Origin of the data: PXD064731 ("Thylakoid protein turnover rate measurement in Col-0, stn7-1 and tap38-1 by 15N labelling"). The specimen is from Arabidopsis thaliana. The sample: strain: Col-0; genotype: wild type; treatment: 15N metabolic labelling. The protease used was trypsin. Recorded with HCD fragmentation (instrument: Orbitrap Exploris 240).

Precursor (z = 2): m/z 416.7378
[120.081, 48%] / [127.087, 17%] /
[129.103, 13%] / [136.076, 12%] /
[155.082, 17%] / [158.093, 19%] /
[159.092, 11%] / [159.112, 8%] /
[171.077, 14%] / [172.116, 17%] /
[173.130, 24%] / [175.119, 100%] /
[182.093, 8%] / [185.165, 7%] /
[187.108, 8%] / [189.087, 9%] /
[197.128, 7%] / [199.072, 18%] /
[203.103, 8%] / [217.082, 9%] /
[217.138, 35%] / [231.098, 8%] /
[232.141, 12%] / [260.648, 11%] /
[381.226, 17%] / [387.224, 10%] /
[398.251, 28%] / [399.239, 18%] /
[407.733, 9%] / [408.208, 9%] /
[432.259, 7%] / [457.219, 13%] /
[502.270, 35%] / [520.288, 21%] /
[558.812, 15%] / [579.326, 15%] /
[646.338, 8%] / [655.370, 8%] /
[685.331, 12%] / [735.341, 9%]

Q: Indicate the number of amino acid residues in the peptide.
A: The peptide is 8 residues long.

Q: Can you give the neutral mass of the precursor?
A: By the relation M = (m/z − 1.00728) × 2, M is 831.461 Da.

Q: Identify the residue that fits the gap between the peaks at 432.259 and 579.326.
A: A difference of 147.067 is observed; it matches phenylalanine (F), residue mass 147.068.

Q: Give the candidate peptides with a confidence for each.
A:
1. GPVFTVGR (prob. 99%)

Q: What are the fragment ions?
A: 120.081 imm F; 127.087 a2; 155.082 b2; 158.093 y1-NH3; 175.119 y1; 197.128 int PV; 232.141 y2; 407.733 prec-H2O(2+); 432.259 y4; 502.270 b5; 579.326 y5

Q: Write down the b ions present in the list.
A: b2 and b5.